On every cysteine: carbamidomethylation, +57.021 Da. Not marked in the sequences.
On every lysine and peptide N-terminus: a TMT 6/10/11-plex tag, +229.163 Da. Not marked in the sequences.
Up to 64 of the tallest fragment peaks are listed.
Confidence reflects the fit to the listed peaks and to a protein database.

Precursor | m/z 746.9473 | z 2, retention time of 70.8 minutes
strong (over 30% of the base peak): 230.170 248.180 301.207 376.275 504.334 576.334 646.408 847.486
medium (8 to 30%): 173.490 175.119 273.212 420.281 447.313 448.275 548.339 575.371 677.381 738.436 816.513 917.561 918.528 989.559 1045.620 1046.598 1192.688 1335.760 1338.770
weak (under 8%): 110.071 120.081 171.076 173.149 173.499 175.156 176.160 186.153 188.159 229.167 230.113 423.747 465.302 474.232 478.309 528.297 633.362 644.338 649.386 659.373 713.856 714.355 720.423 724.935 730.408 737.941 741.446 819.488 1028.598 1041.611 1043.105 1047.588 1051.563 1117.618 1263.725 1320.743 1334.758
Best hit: AFQTAVAAGAK
How sure: 99%
PTMs: only the fixed ones; Chemical formula: C62[13C]8H115N15[15N]2O18; Bond coverage: 9 of 10; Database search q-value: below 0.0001; Observed mass: 1491.880 Da
Peaks accounted for: 120.081 imm F, 230.113 internal-QT, 230.170 cleaved tag, 273.212 a1, 301.207 b1, 376.275 y1, 420.281 a2, 447.313 y2, 448.275 b2, 504.334 y3, 548.339 a3, 575.371 y4, 576.334 b3, 646.408 y5, 649.386 a4, 659.373 b4-H2O, 677.381 b4, 730.408 b5-H2O, 737.941 precursor-H2O 2+, 738.436 precursor-NH3 2+, 816.513 y7, 819.488 a6, 847.486 b6, 917.561 y8, 918.528 b7, 989.559 b8, 1028.598 y9-NH3, 1045.620 y9, 1117.618 b10, 1192.688 y10

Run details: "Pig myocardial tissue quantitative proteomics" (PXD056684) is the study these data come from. Sample organism: Sus scrofa domesticus. Conditions of this sample: strain: Large White; material: myocardial tissue. The enzyme used for digestion was trypsin. Which instrument and fragmentation? Orbitrap Fusion and HCD.